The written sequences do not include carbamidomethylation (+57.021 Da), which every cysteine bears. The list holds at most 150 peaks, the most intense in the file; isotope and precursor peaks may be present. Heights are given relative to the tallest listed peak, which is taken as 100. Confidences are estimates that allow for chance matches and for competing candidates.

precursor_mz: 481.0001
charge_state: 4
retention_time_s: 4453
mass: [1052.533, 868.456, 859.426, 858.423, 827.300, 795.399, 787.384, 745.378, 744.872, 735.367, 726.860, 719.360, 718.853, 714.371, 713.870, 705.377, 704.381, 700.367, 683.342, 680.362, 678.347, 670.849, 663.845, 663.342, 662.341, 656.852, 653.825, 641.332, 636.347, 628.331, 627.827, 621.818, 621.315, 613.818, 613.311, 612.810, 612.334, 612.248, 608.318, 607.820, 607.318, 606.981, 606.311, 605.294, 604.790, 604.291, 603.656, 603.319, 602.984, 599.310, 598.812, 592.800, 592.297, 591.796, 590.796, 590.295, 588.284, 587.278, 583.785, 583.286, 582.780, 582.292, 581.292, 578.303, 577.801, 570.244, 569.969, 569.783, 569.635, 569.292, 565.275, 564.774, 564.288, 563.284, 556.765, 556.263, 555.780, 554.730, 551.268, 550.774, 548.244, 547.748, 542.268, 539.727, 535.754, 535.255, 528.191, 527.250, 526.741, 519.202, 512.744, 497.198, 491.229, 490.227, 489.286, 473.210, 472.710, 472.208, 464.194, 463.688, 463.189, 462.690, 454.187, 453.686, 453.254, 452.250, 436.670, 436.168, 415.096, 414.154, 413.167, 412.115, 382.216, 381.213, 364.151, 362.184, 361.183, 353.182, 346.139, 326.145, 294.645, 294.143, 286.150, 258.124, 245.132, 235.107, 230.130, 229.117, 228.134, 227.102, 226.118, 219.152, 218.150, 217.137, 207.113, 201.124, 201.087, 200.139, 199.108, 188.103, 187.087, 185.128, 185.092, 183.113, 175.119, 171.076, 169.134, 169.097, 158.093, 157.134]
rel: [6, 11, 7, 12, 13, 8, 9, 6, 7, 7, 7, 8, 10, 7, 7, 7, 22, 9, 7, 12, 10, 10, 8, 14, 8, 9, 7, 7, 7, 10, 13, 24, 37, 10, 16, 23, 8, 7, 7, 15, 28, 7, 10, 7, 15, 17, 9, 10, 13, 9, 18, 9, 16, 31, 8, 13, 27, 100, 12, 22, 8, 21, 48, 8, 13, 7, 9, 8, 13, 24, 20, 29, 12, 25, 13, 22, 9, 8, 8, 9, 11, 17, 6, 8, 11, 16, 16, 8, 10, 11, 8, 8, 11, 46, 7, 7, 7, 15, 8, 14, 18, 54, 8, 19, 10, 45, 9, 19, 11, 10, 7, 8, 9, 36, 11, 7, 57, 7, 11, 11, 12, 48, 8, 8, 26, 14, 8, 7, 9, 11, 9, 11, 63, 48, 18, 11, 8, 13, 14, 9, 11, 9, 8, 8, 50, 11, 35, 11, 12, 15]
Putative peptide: NTGRDEDRIALVEAYAK 0.99
PTMs: none | Matched intensity: 24% | Bond coverage: 8 of 16 | Protein match: Aconitate hydratase (acnA, Q5LR20) | Protein positions: 336-352 | Taxon: Ruegeria pomeroyi | Observed mass: 1919.971 Da
Identified fragments: {"188.10": "a(2)", "200.14": "y(2)-H2O", "201.12": "y(2)-NH3", "218.15": "y(2)", "219.15": "y(2) M+1", "346.14": "internal EAY-H2O", "364.15": "internal EAY", "381.21": "y(3)", "382.22": "y(3) M+1", "452.25": "y(4)", "453.25": "y(4) M+1", "489.29": "y(9)²⁺", "556.26": "b(10)-NH3²⁺", "556.77": "b(10)-NH3²⁺ M+1", "563.28": "y(5)-H2O", "564.29": "y(5)-H2O M+1", "564.77": "b(10)²⁺", "565.28": "b(10)²⁺ M+1", "581.29": "y(5)", "582.29": "y(5) M+1", "602.98": "y(16)³⁺", "603.32": "y(16)³⁺ M+1", "603.66": "y(16)³⁺ M+2", "621.32": "b(11)²⁺", "621.82": "b(11)²⁺ M+1", "670.85": "b(12)²⁺", "680.36": "y(6)", "726.86": "b(13)-NH3²⁺", "735.37": "b(13)²⁺"}

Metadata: The study's record names Alteromonas macleodii and Ruegeria pomeroyi DSS-3. Recorded for this sample: strain: DSS-3; material: cells; medium: glucose + acetate. Proteolysis was carried out with trypsin. Spectra from Orbitrap Fusion.